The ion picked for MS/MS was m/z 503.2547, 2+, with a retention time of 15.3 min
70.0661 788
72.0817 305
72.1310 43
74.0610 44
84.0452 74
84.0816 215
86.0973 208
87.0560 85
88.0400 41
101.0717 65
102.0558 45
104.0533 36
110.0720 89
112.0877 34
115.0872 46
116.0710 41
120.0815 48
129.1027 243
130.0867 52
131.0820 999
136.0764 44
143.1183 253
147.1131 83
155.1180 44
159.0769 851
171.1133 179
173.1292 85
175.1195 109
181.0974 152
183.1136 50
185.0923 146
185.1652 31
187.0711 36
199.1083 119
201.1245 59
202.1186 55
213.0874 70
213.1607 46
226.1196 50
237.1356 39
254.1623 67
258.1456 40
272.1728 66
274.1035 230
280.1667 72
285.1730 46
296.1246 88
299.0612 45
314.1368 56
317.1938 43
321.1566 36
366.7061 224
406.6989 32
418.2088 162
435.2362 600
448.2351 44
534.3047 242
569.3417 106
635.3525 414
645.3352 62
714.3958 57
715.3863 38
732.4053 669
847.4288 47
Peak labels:
- 435.2362: y3 +PRY
- 534.3047: y4 +V
- 635.3525: y5 +T
- 732.4053: y6 +P
- 366.7061: y6(2+)
- 847.4288: y7 +D
- 159.0769: b2 +SA
- 274.1035: b3 +D
- 321.1566: y2-NH3
- 418.2088: y3-NH3
- 714.3958: y6-H2O
- 131.0820: a2
- 171.1133: internal-PT-CO
- 173.1292: internal-TV-CO
- 181.0974: internal-PT-H2O
- 183.1136: internal-TV-H2O
- 185.0923: internal-DP-CO
- 187.0711: internal-AD
- 199.1083: internal-PT
- 201.1245: internal-TV
- 213.0874: internal-DP
- 254.1623: internal-PR
- 296.1246: internal-DPT-H2O
- 314.1368: internal-DPT
- 70.0661: imm(P)
- 72.0817: imm(V)
- 74.0610: imm(T)
- 88.0400: imm(D)
- 112.0877: imm(R-NH3)
- 136.0764: imm(Y)
Top candidate: SADPTVPRY
Estimated probability: 0.99
Theoretical neutral mass: 1004.4927 Da
Matched intensity: 73%
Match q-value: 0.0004
Source protein: Lipoprotein (NITMOv2_1127, A0A0K2G9C8)
Position in protein: 61-69
Taxon: Nitrospira moscoviensis
Order taken from the database: S1-A2, P7-Y9

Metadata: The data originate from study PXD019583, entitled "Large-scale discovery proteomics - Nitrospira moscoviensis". The sample derives from Nitrospira moscoviensis. Deep discovery proteomics of the nitrite-oxidizing bacterium Nitrospira moscoviensis grown on nitrite in a membrane bioreactor, to confirm expression of a genome-scale metabolic model. A soluble/whole-cell protein digest was split into 8 high pH reversed-phase fractions, and a membrane protein fraction was digested with five protease schemes; each was injected in duplicate. Experimental condition: strain: M-1; genome: NZ_CP011801.1; material: cells; medium: NOB mineral salts medium with nitrite; setting: membrane bioreactor, steady state; extract: membrane protein fraction (DDM solubilised). Enzyme used for proteolysis: trypsin. Instrument | Q Exactive.